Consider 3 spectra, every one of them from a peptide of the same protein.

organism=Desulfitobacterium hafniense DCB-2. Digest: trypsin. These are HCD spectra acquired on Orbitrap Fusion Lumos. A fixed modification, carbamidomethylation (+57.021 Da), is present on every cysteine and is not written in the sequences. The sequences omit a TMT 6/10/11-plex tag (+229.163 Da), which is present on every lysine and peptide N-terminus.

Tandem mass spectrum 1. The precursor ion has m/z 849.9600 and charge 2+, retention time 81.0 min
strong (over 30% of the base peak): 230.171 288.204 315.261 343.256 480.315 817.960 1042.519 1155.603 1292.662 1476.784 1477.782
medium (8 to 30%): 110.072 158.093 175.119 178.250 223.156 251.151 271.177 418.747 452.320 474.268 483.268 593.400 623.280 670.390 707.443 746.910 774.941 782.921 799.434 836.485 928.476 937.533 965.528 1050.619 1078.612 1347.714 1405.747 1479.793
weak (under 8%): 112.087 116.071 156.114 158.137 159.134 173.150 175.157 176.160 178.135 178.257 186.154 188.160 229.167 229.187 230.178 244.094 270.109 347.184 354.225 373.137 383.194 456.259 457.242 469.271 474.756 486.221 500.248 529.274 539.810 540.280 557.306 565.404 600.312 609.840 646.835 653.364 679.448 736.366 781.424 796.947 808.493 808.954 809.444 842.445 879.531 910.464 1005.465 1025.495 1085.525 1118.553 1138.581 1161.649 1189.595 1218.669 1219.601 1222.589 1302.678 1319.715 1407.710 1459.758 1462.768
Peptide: LHINEELM[Oxidation]GELR
Confidence: 99%
Fragment ions: [(817.960, "prec-CH4SO 2+"), (230.171, "tag ion"), (1292.662, "y11-CH4SO"), (343.256, "b1"), (480.315, "b2"), (1042.519, "y9-CH4SO"), (288.204, "y2"), (1155.603, "y10-CH4SO"), (315.261, "a1"), (175.119, "y1"), (965.528, "b6"), (483.268, "b6 2+"), (593.400, "b3"), (452.320, "a2"), (836.485, "b5"), (110.072, "imm. H"), (474.268, "y4"), (670.390, "y6-CH4SO"), (799.434, "y7-CH4SO"), (937.533, "a6"), (271.177, "y2-NH3"), (1078.612, "b7"), (928.476, "y8-CH4SO"), (158.093, "y1-NH3"), (1050.619, "a7"), (707.443, "b4"), (1347.714, "b10-CH4SO"), (565.404, "a3"), (373.137, "internal NEE"), (557.306, "y5-CH4SO"), (808.493, "a5"), (1161.649, "b8-CH4SO"), (679.448, "a4"), (486.221, "internal INEE"), (1219.601, "y10"), (457.242, "y4-NH3"), (1218.669, "b9-CH4SO"), (539.810, "b7 2+"), (474.756, "b6-NH3 2+"), (456.259, "y4-H2O"), (112.087, "imm. R-NH3")]

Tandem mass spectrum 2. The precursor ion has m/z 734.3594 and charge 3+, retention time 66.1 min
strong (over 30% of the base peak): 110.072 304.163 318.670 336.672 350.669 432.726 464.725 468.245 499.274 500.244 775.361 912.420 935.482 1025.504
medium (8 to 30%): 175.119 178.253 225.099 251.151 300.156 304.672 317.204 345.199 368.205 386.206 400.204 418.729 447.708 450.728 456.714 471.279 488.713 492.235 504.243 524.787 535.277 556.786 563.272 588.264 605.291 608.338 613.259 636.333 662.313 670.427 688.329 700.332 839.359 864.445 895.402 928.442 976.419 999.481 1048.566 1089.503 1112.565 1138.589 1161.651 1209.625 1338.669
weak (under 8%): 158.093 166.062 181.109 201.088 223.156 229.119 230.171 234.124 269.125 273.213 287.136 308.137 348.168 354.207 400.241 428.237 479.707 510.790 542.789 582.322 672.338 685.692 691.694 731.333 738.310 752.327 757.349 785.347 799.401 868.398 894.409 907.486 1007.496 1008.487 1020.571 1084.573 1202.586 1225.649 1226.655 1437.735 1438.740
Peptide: DM[Oxidation]AHVEAIIHSM[Oxidation]TAEER
Confidence: 99%
Fragment ions: [(500.244, "b7 2+"), (912.420, "y8-CH4SO"), (464.725, "b6 2+"), (110.072, "imm. H"), (775.361, "y7-CH4SO"), (350.669, "b4 2+"), (1025.504, "y9-CH4SO"), (304.163, "y2"), (499.274, "b3-CH4SO"), (935.482, "b7-CH4SO"), (175.119, "y1"), (563.272, "b3"), (700.332, "b4"), (636.333, "b4-CH4SO"), (400.204, "b5 2+"), (688.329, "y6-CH4SO"), (504.243, "y4"), (839.359, "y7"), (864.445, "b6-CH4SO"), (976.419, "y8"), (317.204, "a1"), (1048.566, "b8-CH4SO"), (1209.625, "y11-CH4SO"), (999.481, "b7"), (1338.669, "y12-CH4SO"), (1138.589, "y10-CH4SO"), (345.199, "b1"), (488.713, "y8 2+"), (605.291, "y5"), (456.714, "y8-CH4SO 2+"), (1161.651, "b9-CH4SO"), (1112.565, "b8"), (492.235, "b2"), (535.277, "a3"), (225.099, "internal HS"), (300.156, "internal VEA"), (1089.503, "y9"), (251.151, "internal IH"), (928.442, "b6"), (556.786, "b8 2+"), (588.264, "y5-NH3"), (799.401, "b5"), (428.237, "b2-CH4SO"), (672.338, "a4"), (229.119, "internal VE"), (223.156, "internal IH-CO"), (1226.655, "b9 isotope"), (1225.649, "b9"), (230.171, "tag ion"), (479.707, "y8-H2O 2+"), (287.136, "y2-NH3"), (158.093, "y1-NH3"), (201.088, "internal EA"), (1202.586, "y10"), (1438.740, "y13-CH4SO isotope"), (1437.735, "y13-CH4SO"), (1084.573, "a8"), (752.327, "y6")]

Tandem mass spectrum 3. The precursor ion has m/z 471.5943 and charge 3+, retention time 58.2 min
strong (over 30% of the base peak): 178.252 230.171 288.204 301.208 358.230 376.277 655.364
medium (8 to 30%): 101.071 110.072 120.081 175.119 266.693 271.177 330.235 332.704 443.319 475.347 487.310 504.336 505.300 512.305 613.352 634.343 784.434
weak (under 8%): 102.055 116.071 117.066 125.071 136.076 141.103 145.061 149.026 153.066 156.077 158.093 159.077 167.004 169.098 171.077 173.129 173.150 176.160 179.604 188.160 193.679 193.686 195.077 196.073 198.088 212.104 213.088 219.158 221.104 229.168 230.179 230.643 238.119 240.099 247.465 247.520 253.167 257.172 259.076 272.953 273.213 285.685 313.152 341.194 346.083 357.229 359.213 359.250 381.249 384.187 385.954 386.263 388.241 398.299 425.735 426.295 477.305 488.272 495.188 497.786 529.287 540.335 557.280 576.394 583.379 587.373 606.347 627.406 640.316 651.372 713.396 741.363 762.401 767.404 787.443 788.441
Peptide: QFEQM[Oxidation]QK
Confidence: 99%
Fragment ions: [(376.277, "y1"), (358.230, "b1"), (230.171, "tag ion"), (505.300, "b2"), (504.336, "y2"), (120.081, "imm. F"), (487.310, "y2-NH3"), (634.343, "b3"), (330.235, "a1"), (101.071, "imm. Q"), (102.055, "imm. E"), (762.401, "b4"), (606.347, "a3"), (477.305, "a2"), (587.373, "y3-CH4SO"), (651.372, "y3"), (359.250, "y1-NH3"), (488.272, "b2-NH3")]

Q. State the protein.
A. Signal recognition particle protein (ffh, B8FRL7).

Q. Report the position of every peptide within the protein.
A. LHINEELMGELR (193-204), DMAHVEAIIHSMTAEER (367-383), QFEQMQK (414-420).

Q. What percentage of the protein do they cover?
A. Out of 453 residues, 36; that is 8%.